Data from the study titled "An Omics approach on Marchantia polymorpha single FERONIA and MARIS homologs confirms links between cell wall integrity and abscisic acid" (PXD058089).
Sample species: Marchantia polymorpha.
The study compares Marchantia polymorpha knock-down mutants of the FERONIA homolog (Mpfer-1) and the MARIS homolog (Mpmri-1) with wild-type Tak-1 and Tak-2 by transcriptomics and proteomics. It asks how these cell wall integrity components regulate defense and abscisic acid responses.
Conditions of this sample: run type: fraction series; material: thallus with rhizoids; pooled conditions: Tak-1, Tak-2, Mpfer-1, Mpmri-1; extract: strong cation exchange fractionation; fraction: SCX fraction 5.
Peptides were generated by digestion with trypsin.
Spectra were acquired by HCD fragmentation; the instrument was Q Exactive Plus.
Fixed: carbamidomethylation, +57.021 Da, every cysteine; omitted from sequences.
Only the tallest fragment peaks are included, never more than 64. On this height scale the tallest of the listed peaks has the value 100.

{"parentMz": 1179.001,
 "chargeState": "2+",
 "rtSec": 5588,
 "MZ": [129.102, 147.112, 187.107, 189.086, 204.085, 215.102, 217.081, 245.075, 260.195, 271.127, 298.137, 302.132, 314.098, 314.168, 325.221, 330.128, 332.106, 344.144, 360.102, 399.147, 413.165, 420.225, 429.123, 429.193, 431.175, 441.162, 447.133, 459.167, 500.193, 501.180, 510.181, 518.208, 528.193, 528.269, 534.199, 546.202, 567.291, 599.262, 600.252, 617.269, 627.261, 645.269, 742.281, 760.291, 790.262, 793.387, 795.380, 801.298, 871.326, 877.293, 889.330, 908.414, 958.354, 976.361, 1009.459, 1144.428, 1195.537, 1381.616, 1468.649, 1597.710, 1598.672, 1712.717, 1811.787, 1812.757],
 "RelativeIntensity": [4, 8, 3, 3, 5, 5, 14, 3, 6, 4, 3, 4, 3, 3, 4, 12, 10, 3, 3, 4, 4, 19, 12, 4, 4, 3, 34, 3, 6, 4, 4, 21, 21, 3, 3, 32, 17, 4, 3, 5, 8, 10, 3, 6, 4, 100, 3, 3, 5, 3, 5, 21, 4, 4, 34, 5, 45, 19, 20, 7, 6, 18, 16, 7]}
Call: SEDDVVDESWWTDPEFCLK (confidence 99%)
Monoisotopic mass: 2355.9842 Da
Share of listed intensity explained: 86%
Neutral mass: 2355.987 Da
Order taken from the database: S1-E2, P14-E15
Fragment matches: 147.112 y1 | 260.195 y2 | 420.225 y3 | 567.291 y4 | 793.387 y6 | 908.414 y7 | 1009.459 y8 | 1195.537 y9 | 1381.616 y10 | 1468.649 y11 | 1712.717 y13 | 1811.787 y14 | 217.081 b2 | 332.106 b3 | 447.133 b4 | 546.202 b5 | 645.269 b6 | 760.291 b7 | 889.330 b8 | 976.361 b9 | 129.102 y1-H2O | 314.098 b3-H2O | 429.123 b4-H2O | 528.193 b5-H2O | 627.261 b6-H2O | 742.281 b7-H2O | 871.326 b8-H2O | 958.354 b9-H2O | 1144.428 b10-H2O | 189.086 a2 | 518.208 a5 | 187.107 internal DV-CO | 215.102 internal DV | 245.075 internal ED | 314.168 internal DVV | 330.128 internal DDV | 344.144 internal VDE | 360.102 internal EDD | 429.193 internal DDVV | 431.175 internal VDES | 459.167 internal EDDV | 534.199 internal PEFC